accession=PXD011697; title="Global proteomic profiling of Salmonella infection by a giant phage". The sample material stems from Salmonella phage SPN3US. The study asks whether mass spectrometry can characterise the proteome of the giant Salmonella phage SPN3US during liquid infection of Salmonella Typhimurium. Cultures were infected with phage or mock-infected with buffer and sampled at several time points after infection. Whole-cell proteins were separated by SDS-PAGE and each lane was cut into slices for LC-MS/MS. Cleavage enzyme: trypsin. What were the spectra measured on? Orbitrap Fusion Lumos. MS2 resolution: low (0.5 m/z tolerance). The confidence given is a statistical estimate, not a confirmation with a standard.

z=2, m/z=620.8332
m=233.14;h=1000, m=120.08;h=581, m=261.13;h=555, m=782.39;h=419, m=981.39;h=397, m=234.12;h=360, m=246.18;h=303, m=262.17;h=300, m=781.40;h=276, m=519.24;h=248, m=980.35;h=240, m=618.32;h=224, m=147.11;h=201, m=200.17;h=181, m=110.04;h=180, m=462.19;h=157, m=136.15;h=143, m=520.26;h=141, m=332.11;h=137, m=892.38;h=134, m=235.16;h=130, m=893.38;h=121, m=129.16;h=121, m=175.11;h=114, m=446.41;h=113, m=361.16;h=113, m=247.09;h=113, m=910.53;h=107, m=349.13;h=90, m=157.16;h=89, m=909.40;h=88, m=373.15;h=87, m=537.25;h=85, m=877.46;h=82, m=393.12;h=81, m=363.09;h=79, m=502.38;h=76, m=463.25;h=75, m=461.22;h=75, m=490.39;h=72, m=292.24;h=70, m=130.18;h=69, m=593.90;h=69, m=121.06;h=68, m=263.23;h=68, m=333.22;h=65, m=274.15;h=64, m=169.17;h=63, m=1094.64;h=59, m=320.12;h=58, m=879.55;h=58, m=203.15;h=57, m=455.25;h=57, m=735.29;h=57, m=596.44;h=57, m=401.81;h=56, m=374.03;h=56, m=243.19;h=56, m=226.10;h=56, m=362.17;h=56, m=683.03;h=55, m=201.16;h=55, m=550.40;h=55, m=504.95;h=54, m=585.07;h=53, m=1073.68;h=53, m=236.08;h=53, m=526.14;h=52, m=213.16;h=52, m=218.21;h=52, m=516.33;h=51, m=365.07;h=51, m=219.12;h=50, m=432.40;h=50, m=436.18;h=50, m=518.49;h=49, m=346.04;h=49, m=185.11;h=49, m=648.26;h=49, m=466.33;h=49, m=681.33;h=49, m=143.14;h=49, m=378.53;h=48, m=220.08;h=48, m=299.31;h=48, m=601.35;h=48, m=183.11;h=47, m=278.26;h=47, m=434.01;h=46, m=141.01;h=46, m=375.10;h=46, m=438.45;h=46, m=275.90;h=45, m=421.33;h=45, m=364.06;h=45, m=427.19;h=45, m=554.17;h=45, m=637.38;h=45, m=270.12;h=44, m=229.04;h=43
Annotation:
147.11,y1 +K
246.18,y2 +V
361.16,y3 +D
462.19,y4 +T
519.24,y5 +G
618.32,y6 +V
781.40,y7 +Y
909.40,y8 +Q
980.35,y9 +A
261.13,b2 +FL
332.11,b3 +A
1094.64,b10
129.16,y1-H2O
601.35,y6-NH3
892.38,y8-NH3
446.41,y8-H2O++
243.19,b2-H2O
233.14,a2
136.15,immonium Y
Candidate: FLAQYVGTDVK, 0.99
Modified residues: none; Formula: C58H89N13O17; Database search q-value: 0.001; Organism: Salmonella phage; Order not fixed by the main ion series: F1-L2